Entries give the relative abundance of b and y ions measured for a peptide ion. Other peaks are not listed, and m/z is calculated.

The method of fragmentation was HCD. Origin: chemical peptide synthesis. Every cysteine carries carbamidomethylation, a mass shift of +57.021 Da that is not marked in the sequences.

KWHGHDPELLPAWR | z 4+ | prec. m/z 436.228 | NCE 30
- 158.09 = 1% b2^2
- 175.12 = 10% y1
- 265.15 = 34% y4^2
- 315.18 = 2% b2
- 361.20 = 10% y2
- 381.18 = 6% b6^2
- 429.70 = 3% b7^2
- 432.24 = 24% y3
- 452.24 = 2% b3
- 494.23 = 47% b8^2
- 509.26 = 1% b4
- 529.29 = 100% y4
- 550.77 = 40% b9^2
- 607.31 = 2% b10^2
- 642.37 = 2% y5
- 646.32 = 3% b5
- 761.35 = 12% b6
- 987.44 = 6% b8
- 1100.53 = 1% b9

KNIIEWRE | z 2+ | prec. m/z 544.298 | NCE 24
- 148.06 = 9% y1
- 243.15 = 16% b2
- 304.16 = 4% y2
- 356.23 = 28% b3
- 469.31 = 15% b4
- 470.77 = 16% b7^2
- 490.24 = 47% y3
- 598.36 = 21% b5
- 619.28 = 43% y4
- 732.37 = 64% y5
- 784.44 = 2% b6
- 845.45 = 48% y6
- 959.49 = 100% y7

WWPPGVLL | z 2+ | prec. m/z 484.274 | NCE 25
- 132.10 = 45% y1
- 245.19 = 57% y2
- 373.17 = 8% b2
- 595.38 = 12% y6
- 624.29 = 13% b5
- 723.36 = 100% b6
- 836.45 = 27% b7

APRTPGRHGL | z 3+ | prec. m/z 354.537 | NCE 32
- 132.10 = 13% y1
- 169.10 = 3% b2
- 189.12 = 9% y2
- 318.68 = 5% y6^2
- 326.18 = 14% y3
- 368.71 = 23% b7^2
- 369.21 = 9% y7^2
- 426.25 = 8% b4
- 437.24 = 3% b8^2
- 447.26 = 7% y8^2
- 465.75 = 10% b9^2
- 495.78 = 100% y9^2
- 539.30 = 17% y5
- 580.32 = 3% b6
- 636.36 = 23% y6
- 736.42 = 3% b7
- 737.41 = 13% y7

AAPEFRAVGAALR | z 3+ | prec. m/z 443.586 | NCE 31
- 143.08 = 11% b2
- 175.12 = 9% y1
- 180.12 = 1% y3^2
- 215.64 = 1% y4^2
- 240.13 = 1% b3
- 244.15 = 1% y5^2
- 288.20 = 2% y2
- 359.24 = 4% y3
- 407.26 = 2% y8^2
- 430.28 = 2% y4
- 450.24 = 1% b9^2
- 480.79 = 69% y9^2
- 487.30 = 16% y5
- 545.31 = 86% y10^2
- 586.37 = 2% y6
- 593.84 = 100% y11^2
- 629.36 = 2% y12^2
- 657.40 = 4% y7
- 899.47 = 3% b9

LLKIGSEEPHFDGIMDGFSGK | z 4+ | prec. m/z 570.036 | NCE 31
- 147.11 = 13% y1
- 204.13 = 13% y2
- 227.18 = 14% b2
- 291.17 = 34% y3
- 305.65 = 3% y6^2
- 355.27 = 9% b3
- 371.17 = 11% y7^2
- 438.23 = 11% y4
- 468.35 = 13% b4
- 495.26 = 51% y5
- 552.81 = 6% b10^2
- 610.28 = 100% y6
- 626.34 = 5% b11^2
- 683.85 = 7% b12^2
- 684.32 = 11% y19^3
- 704.32 = 5% y13^2
- 712.36 = 82% b13^2
- 722.02 = 7% y20^3
- 741.32 = 42% y7
- 768.91 = 44% b14^2
- 905.39 = 3% y17^2
- 961.93 = 4% y18^2

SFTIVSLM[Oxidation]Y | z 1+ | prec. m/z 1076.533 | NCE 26
- 235.11 = 5% b2
- 329.12 = 100% y2
- 336.16 = 42% b3
- 442.20 = 45% y3
- 449.24 = 90% b4
- 529.23 = 80% y4
- 548.31 = 64% b5
- 628.30 = 79% y5
- 635.34 = 35% b6
- 741.39 = 15% y6
- 748.42 = 25% b7
- 842.43 = 10% y7
- 895.46 = 35% b8

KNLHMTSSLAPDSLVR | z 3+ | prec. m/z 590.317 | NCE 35
- 175.12 = 40% y1
- 274.19 = 5% y2
- 312.67 = 2% b5^2
- 343.70 = 46% y6^2
- 363.19 = 7% b6^2
- 387.27 = 2% y3
- 406.71 = 4% b7^2
- 450.22 = 10% b8^2
- 474.30 = 46% y4
- 493.29 = 12% b4
- 506.77 = 6% b9^2
- 542.28 = 2% b10^2
- 589.33 = 29% y5
- 590.81 = 58% b11^2
- 624.33 = 4% b5
- 686.38 = 100% y6
- 725.38 = 5% b6
- 757.42 = 28% y7
- 812.41 = 4% b7
- 820.92 = 3% y15^2
- 870.50 = 6% y8
- 899.44 = 12% b8
- 957.54 = 3% y9
- 1012.52 = 5% b9
- 1083.56 = 5% b10

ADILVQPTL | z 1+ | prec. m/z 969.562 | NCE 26
- 187.07 = 1% b2
- 233.15 = 17% y2
- 300.16 = 58% b3
- 330.20 = 47% y3
- 413.24 = 100% b4
- 458.26 = 53% y4
- 512.31 = 97% b5
- 557.33 = 4% y5
- 640.37 = 61% b6
- 670.41 = 3% y6
- 737.42 = 4% b7
- 783.50 = 1% y7
- 838.47 = 3% b8

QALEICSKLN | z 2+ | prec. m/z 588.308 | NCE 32
- 133.06 = 34% y1
- 200.10 = 59% b2
- 246.14 = 24% y2
- 313.19 = 35% b3
- 367.70 = 5% y6^2
- 374.24 = 33% y3
- 442.23 = 16% b4
- 461.27 = 39% y4
- 522.28 = 17% b9^2
- 621.30 = 100% y5
- 734.39 = 65% y6
- 863.43 = 47% y7
- 976.51 = 36% y8
- 1047.55 = 7% y9